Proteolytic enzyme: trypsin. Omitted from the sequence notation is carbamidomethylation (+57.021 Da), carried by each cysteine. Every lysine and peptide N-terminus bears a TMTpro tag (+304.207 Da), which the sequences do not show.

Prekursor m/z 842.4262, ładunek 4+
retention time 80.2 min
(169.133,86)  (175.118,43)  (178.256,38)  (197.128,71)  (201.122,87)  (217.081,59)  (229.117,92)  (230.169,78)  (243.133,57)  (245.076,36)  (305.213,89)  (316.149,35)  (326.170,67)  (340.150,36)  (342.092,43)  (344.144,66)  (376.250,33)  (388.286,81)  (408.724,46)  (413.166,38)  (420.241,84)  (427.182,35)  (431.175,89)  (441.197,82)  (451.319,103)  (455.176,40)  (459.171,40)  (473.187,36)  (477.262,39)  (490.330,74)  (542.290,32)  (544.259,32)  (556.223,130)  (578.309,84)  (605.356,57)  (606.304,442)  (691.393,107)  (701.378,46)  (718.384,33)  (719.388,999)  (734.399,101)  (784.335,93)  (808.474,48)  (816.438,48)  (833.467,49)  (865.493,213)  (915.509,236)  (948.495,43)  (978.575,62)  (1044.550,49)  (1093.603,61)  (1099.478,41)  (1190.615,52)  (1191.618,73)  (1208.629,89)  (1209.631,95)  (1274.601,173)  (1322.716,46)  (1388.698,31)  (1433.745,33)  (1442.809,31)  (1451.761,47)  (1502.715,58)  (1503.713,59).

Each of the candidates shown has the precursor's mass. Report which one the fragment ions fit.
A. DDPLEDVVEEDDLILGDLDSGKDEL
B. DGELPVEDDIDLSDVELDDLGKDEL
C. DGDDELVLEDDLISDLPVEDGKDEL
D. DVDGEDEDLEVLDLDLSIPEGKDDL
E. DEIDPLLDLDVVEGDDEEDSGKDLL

B
The b and y ions that match come to 3 for A, 14 for B, 6 for C, 1 for D and 1 for E.

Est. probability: 99%
Peak identities: 169.133 [PV-CO internal] | 197.128 [PV internal] | 201.122 [LS internal] | 217.081 [ED-CO internal] | 229.117 [VE internal] | 243.133 [y2-H2O] | 245.076 [ED internal] | 305.213 [tag ion] | 316.149 [DLS internal] | 326.170 [PVE internal] | 344.144 [VED internal] | 420.241 [b1] | 431.175 [DLSD internal] | 441.197 [PVED internal] | 459.171 [VEDD internal] | 473.187 [EDDI internal] | 477.262 [b2] | 490.330 [GK internal] | 556.223 [PVEDD internal] | 578.309 [a3] | 605.356 [GKD internal] | 606.304 [b3] | 691.393 [a4] | 701.378 [b4-H2O] | 719.388 [b4] | 734.399 [GKDE internal] | 808.474 [y4] | 816.438 [b5] | 865.493 [y5] | 915.509 [b6] | 978.575 [y6] | 1044.550 [b7] | 1093.603 [y7] | 1190.615 [y8-H2O] | 1191.618 [y8-H2O M+1] | 1208.629 [y8] | 1209.631 [y8 M+1] | 1274.601 [b9] | 1502.715 [b11] | 1503.713 [b11 M+1]